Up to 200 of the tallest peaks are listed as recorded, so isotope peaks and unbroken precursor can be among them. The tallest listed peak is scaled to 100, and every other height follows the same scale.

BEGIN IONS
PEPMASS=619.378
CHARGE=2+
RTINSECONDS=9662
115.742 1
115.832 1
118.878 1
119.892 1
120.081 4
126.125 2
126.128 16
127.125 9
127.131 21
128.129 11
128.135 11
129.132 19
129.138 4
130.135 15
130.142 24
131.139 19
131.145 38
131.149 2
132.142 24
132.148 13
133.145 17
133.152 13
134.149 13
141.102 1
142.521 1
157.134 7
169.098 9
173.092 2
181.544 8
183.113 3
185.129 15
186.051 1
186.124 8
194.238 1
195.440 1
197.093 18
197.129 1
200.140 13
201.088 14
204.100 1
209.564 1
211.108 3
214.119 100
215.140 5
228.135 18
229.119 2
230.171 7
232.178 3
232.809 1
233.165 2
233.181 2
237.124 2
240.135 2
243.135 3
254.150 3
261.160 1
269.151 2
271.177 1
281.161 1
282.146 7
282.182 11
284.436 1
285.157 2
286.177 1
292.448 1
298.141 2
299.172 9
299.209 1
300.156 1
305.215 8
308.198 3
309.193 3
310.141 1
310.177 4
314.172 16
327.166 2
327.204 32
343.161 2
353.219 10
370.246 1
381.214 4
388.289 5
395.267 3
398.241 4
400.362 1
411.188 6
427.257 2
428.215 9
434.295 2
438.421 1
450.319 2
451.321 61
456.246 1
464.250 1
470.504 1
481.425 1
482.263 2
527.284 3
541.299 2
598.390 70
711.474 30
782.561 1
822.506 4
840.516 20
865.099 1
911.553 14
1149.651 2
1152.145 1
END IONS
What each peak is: 451.32 -> y(1) +K(tmtpro) | 598.39 -> y(2) +F | 711.47 -> y(3) +L | 840.52 -> y(4) +E | 911.55 -> y(5) +A | 214.12 -> b(2) +VN | 327.20 -> b(3) +L | 398.24 -> b(4) +A | 527.28 -> b(5) +E | 434.30 -> y(1)-NH3 | 822.51 -> y(4)-H2O | 197.09 -> b(2)-NH3 | 309.19 -> b(3)-H2O | 310.18 -> b(3)-NH3 | 381.21 -> b(4)-NH3 | 186.12 -> a(2) | 299.21 -> a(3) | 370.25 -> a(4) | 157.13 -> LA-CO internal | 173.09 -> AE-CO internal | 185.13 -> LA internal | 200.14 -> NL-CO internal | 201.09 -> AE internal | 215.14 -> EL-CO internal | 228.14 -> NL internal | 233.17 -> LF-CO internal | 243.14 -> EL internal | 261.16 -> LF internal | 299.17 -> NLA internal | 314.17 -> LAE internal | 427.26 -> LAEL internal | 428.22 -> NLAE internal | 120.08 -> Imm-F | 305.22 -> tag ion | 126.13 -> tag reporter | 126.13 -> tag reporter | 127.13 -> tag reporter | 127.13 -> tag reporter | 128.13 -> tag reporter | 128.14 -> tag reporter | 129.13 -> tag reporter | 129.14 -> tag reporter | 130.14 -> tag reporter | 130.14 -> tag reporter | 131.14 -> tag reporter | 131.15 -> tag reporter | 131.15 -> tag reporter | 132.14 -> tag reporter | 132.15 -> tag reporter | 133.15 -> tag reporter | 133.15 -> tag reporter | 134.15 -> tag reporter
Interpretation: VNLAELFK(tmtpro)
Assignment confidence: secure
Matched intensity: 85% | Backbone bonds with an ion: 6 of 7 | Protein's organism: Mus musculus | Precursor neutral mass: 1236.741 Da

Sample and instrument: Taxon: Mus musculus. Sample details: strain: Ts65Dn x B6C3F1 offspring; material: cerebral cortex synaptic fraction; extract: Triton-insoluble synaptic fraction. Enzymatic digestion was performed using trypsin. The instrument was Orbitrap Fusion.